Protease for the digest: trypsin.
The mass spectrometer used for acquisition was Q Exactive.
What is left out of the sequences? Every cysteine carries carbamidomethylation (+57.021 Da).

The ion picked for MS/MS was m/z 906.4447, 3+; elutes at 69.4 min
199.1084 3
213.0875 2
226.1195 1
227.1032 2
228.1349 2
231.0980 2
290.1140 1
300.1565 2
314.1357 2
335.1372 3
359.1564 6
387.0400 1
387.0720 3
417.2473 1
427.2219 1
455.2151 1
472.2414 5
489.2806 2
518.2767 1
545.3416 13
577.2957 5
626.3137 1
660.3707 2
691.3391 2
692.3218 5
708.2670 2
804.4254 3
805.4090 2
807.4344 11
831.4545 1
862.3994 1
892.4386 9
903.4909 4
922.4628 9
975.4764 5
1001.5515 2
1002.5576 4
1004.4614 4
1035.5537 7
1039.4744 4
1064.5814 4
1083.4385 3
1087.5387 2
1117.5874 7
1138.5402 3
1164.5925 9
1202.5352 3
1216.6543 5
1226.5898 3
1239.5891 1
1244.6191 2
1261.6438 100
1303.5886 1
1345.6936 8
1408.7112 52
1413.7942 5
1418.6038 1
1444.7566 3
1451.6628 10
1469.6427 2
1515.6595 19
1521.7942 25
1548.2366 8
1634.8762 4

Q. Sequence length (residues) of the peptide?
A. Residues: 23.

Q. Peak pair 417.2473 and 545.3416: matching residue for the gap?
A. The spacing of 128.0943 matches lysine (K), whose residue mass is 128.0950.

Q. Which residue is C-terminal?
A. The residue is arginine (R).

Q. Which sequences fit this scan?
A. GNYSM[Oxidation]GVTEQIIFPEIDFDKIER
Match confidence: confident
Other possibilities: none

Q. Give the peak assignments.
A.
int. PE-CO	199.1084
int. TE-H2O	213.0875
int. PE	227.1032
int. TE	231.0980
b3	335.1372
int. TEQ	359.1564
y3	417.2473
int. PEID	455.2151
int. TEQI	472.2414
y8++	518.2767
y4	545.3416
y5	660.3707
b7-NH3	708.2670
y6	807.4344
y7	922.4628
y8	1035.5537
b10	1083.4385
y9	1164.5925
y10-NH3	1244.6191
y10	1261.6438
y11	1408.7112
y12	1521.7942
y13	1634.8762

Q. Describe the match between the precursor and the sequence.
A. The error is +2.5 ppm relative to the theoretical m/z of 906.4424.